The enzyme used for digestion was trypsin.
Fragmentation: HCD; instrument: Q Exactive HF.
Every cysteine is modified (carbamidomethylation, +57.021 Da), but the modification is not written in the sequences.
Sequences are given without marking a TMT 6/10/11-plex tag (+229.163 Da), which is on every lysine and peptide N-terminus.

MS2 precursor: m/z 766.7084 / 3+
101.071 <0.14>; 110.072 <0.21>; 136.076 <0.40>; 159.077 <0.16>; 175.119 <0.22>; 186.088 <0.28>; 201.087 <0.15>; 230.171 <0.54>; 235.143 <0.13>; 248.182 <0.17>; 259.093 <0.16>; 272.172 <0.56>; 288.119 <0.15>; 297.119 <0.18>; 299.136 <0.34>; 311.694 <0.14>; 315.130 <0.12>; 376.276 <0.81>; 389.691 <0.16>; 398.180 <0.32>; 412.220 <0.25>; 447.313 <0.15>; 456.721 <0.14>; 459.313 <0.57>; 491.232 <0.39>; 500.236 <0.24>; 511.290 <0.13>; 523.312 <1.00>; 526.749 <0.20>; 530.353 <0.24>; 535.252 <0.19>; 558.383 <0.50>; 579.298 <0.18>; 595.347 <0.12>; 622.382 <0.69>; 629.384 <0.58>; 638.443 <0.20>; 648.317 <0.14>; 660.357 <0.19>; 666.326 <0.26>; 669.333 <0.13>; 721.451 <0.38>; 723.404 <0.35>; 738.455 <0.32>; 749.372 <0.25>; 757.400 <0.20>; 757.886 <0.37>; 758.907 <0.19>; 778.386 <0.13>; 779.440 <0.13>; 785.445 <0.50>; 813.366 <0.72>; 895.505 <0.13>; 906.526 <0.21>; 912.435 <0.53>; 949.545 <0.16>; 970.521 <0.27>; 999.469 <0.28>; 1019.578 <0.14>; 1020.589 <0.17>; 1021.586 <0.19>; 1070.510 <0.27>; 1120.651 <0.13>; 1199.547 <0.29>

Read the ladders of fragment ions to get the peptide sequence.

The precursor sits at m/z 766.7084 with charge 3+, so the neutral mass is 2297.103 Da.

y ions: C-terminus first, starting mass water plus a proton (19.018):
y1 376.276: +357.258 = K(+229.16)
y2 523.312: +147.036 = M(+15.99)
y3 622.382: +99.070 = V
y4 785.445: +163.063 = Y
y6 970.521: +185.076 = a gap that may be A + N, or G + Q (this step gives no order)
Going from the last y ion to the whole peptide (MH+): 1327.59 = a gap, not read here

The b-ion series, read from the N-terminus, with a start of 1.007 (one proton):
b ion 579.298: +578.291 = a gap that may be W + Y, after taking off the terminal +229.16 (this step gives no order)
b ion 666.326: +87.028 = S
b ion 813.366: +147.040 = M(+15.99)
b ion 912.435: +99.069 = V
b ion 999.469: +87.034 = S
b ion 1070.510: +71.041 = A
b ion 1199.547: +129.037 = E

The complement of y 970.521 lies 129.05 from b 1199.547: E

Putting the steps together: {578.291}SM(+15.99)VSAEE{185.076}YVM(+15.99)K. This is not a full sequence.

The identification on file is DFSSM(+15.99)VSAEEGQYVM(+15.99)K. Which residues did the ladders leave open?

(+229.16)-DFS weighs 578.290, for the gap of 578.291.
GQ weighs 185.080, for the gap of 185.076.
Whole peptide: calculated 2297.096 Da, measured 2297.103.

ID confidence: 99%
Fragment matches: imm. Q = 101.071; imm. Y = 136.076; whole tag = 230.171; int. SAE = 288.119; int. EGQ-H2O = 297.119; y3 2+ = 311.694; int. EGQ = 315.130; y1 = 376.276; y2-CH4SO = 459.313; y2 = 523.312; y3-CH4SO = 558.383; b3 = 579.298; y3 = 622.382; b4-H2O = 648.317; b4 = 666.326; y4-CH4SO = 721.451; b5-CH4SO = 749.372; y4 = 785.445; b5 = 813.366; y6-CH4SO = 906.526; b6 = 912.435; y6 = 970.521; b7 = 999.469; b8 = 1070.510; b9 = 1199.547